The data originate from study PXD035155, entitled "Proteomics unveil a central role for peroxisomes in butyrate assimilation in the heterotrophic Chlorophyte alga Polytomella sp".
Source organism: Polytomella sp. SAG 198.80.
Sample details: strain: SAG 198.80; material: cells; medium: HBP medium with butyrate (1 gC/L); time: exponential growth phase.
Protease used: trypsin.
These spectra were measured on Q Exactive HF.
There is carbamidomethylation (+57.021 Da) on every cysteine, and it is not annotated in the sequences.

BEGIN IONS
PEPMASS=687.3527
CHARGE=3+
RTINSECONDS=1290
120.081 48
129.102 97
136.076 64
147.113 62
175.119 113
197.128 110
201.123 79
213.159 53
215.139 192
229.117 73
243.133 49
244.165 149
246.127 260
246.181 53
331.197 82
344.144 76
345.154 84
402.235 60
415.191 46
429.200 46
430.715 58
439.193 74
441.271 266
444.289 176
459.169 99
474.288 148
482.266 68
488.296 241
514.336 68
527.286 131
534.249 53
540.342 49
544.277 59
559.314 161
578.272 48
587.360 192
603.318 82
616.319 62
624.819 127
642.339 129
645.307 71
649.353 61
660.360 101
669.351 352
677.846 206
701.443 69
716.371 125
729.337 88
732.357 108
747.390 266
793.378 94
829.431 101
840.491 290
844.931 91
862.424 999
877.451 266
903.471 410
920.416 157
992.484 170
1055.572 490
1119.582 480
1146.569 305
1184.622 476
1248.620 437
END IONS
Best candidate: EIEGGNVLESQGM(ox)LVANRK (probable, 90%)
Molecular formula: C85H146N26O31S
Matched intensity: 20%
Bonds covered: 8 of 18
Observed mass: 2059.036 Da
Order not shown by the fragments: E1-I2, G5-L8, S10-L14, A16-R18
Marked peaks:
147.113 → y1+ +K
488.296 → y4+ +ANR
587.360 → y5+ +V
1119.582 → y10+
1248.620 → y11+ +E
624.819 → y11++
844.931 → y16++
243.133 → b2+ +EI
429.200 → b4+ +EG
129.102 → y1-H2O+
616.319 → y11-NH3++
215.139 → a2+